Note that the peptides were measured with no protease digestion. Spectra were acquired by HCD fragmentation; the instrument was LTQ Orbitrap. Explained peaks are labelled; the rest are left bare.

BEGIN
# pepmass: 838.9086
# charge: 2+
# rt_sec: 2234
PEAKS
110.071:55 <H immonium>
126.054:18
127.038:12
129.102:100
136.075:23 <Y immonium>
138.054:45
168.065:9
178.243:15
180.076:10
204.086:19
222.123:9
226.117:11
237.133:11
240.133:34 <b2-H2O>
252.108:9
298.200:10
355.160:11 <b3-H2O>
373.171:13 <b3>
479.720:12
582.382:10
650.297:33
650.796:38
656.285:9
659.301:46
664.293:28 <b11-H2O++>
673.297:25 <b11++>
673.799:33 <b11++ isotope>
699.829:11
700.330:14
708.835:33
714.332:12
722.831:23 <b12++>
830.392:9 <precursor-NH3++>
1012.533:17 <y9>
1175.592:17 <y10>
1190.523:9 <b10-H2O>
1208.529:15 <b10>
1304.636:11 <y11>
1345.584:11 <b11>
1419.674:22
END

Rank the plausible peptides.
EKDEYACRVNHVTL (99%)

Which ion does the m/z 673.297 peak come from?
It is b11++ at m/z 673.297: the first 11 residues (EKDEYACRVNH), charge 2+.

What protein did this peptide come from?
Beta-2-microglobulin (B2M, P61769), residues 94 to 107.

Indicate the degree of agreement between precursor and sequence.
Calculated m/z 838.9067 implies an error of +2.3 ppm.